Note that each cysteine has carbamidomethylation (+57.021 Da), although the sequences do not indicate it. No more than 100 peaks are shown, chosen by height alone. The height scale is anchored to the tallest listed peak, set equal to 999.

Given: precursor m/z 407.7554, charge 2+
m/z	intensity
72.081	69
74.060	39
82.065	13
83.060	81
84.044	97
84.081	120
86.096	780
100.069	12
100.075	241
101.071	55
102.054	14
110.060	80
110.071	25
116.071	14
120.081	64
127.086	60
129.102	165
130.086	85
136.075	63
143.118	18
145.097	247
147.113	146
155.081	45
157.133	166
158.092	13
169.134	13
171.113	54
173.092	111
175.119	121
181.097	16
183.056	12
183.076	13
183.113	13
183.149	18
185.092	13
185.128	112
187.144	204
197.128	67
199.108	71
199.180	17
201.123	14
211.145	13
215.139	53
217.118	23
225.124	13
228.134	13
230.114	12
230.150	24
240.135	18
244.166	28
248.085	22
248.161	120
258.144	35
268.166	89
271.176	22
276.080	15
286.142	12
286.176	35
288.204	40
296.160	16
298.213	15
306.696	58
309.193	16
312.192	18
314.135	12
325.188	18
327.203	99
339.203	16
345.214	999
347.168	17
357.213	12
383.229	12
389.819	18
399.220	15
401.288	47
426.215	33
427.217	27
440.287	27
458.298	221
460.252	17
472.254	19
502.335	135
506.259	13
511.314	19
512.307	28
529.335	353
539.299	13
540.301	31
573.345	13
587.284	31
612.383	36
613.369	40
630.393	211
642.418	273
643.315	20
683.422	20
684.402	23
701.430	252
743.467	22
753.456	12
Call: ATLALPTK [confident]
PTMs: none
Calculated mass: 813.4960 Da
Intensity explained: 65%
Bond coverage: 7 of 7
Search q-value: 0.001
From protein: Biotin carboxyl carrier protein of acetyl-CoA carboxylase (KIW84_036079, A0A9D4Y3Z0)
Residues: 199-206
Observed mass: 813.496 Da
Identified fragments: 74.060 imm(T) | 84.081 imm(K-NH3) | 86.096 imm(L/I) | 129.102 y1-H2O | 130.086 y1-NH3 | 145.097 a2 | 147.113 y1 | 155.081 b2-H2O | 157.133 int LA-CO | 171.113 int PT-CO | 173.092 b2 | 181.097 int PT-H2O | 183.149 int LP-CO | 185.128 int LA | 187.144 int TL-CO | 197.128 int TL-H2O | 199.108 int PT | 211.145 int LP | 215.139 int TL | 230.150 y2-H2O | 248.161 y2 | 268.166 b3-H2O | 286.176 b3 | 298.213 int LAL | 312.192 int LPT | 327.203 y3-H2O | 339.203 b4-H2O | 345.214 y3 | 357.213 b4 | 383.229 int ALPT | 440.287 y4-H2O | 458.298 y4 | 512.307 y5-NH3 | 529.335 y5 | 642.418 y6 | 743.467 y7

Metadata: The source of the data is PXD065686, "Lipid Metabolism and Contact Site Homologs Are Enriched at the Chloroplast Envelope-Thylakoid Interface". Derived from Lathyrus oleraceus. Digested with trypsin. Instrument: Orbitrap Eclipse.